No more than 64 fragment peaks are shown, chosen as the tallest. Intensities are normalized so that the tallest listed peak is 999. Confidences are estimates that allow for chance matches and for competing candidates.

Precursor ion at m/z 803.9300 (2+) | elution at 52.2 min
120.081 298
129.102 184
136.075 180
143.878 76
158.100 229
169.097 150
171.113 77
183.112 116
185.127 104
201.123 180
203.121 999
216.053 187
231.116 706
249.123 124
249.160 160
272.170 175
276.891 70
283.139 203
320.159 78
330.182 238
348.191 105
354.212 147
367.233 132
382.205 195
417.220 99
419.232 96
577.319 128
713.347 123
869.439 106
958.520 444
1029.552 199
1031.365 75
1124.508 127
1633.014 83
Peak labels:
577.319,y(5)
958.520,y(9)
1029.552,y(10) +A
231.116,b(2) +MV
330.182,b(3) +V
129.102,y(1)-H2O
203.121,a(2)
169.097,internal AP
183.112,internal VT-H2O
201.123,internal VT
249.123,internal TF
283.139,internal PAN
320.159,internal TFA
348.191,internal VTF
382.205,internal PANV
120.081,F immonium
Likeliest peptide: MVVTFAPANVTTEVK
Probability: 0.90
Molecular formula: C72H119N17O22S
Calculated mass: 1605.8436 Da
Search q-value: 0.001
Neutral mass: 1605.845 Da
Specificity: one end was not made by the enzyme
Order not fixed by the main ion series: M1-V2, T4-F5, P7-V10, T11-K15

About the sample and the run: Sample conditions: material: conidial surface peptides (trypsin shaving); medium: potato dextrose agar. Protease used: trypsin. Mass spectrometer used: Q Exactive HF.